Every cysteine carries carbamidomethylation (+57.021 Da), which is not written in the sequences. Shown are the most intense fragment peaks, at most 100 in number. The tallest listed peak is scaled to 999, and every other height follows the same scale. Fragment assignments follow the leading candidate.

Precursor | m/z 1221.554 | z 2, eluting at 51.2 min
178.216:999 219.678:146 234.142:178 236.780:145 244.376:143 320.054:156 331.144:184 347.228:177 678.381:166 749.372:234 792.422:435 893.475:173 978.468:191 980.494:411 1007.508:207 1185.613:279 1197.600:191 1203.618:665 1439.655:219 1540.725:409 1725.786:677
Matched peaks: 234.142 (y2) | 347.228 (y3) | 678.381 (y6) | 792.422 (y8) | 893.475 (y9) | 980.494 (y10) | 1439.655 (y14) | 1540.725 (y15) | 1725.786 (y17) | 331.144 (b3)
Peptide matches:
- AMQGTEVGQTDQTDSTGGP[+15.9949]AFLSK	0.40

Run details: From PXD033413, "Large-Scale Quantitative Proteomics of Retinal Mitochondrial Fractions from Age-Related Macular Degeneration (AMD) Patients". The sample analysed here came from Homo sapiens. Sample details: material: retinal pigment epithelium, organelle-enriched fraction; clinical group: no AMD (Minnesota Grading System stage 1). Proteolysis was carried out with trypsin. Measured on Orbitrap Fusion Lumos.